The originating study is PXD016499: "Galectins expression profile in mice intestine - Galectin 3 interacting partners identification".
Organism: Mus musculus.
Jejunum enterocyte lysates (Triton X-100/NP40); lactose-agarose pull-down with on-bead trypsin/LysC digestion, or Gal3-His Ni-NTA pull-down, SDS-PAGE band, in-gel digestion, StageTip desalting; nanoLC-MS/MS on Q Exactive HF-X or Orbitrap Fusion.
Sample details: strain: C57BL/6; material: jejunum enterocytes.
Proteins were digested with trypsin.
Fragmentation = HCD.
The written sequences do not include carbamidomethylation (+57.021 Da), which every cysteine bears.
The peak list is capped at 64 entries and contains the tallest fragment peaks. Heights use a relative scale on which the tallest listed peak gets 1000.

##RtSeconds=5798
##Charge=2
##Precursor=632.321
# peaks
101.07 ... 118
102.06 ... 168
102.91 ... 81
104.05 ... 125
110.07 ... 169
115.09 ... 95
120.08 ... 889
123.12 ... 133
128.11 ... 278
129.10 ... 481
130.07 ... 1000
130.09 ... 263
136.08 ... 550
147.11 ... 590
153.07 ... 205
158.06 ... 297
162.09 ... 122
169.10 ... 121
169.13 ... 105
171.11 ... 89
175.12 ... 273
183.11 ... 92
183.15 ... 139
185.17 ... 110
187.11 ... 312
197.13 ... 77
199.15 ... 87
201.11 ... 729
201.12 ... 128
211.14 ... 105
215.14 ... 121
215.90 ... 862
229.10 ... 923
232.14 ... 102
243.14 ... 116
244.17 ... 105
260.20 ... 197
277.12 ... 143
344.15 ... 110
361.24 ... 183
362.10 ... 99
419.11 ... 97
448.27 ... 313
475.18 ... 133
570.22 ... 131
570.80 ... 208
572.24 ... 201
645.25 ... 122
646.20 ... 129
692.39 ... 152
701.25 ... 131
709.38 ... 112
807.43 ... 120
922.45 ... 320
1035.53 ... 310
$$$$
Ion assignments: immonium M at 104.05 | y_1-H2O at 129.10 | a_1 at 130.07 | y_1-NH3 at 130.09 | y_1 at 147.11 | b_1 at 158.06 | int IS-H2O at 183.11 | int TL-H2O at 197.13 | a_2 at 201.11 | int IS at 201.12 | int TL at 215.14 | b_2 at 229.10 | y_2 at 260.20 | y_3 at 361.24 | int DDM at 362.10 | y_4 at 448.27 | int LDDM at 475.18 | b_5 at 572.24 | y_6 at 692.39 | y_7 at 807.43 | y_8 at 922.45 | y_9 at 1035.53
Hits:
#1 (+26.02)-MALDDMISTLK: very likely, 90%
Mods: an acetaldehyde adduct on the N-terminus
Monoisotopic mass: 1262.6250 Da
Matched intensity: 51%
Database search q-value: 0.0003
Taxon: Mus musculus
Precursor neutral mass: 1262.627 Da
Order not shown by the fragments: M6-I7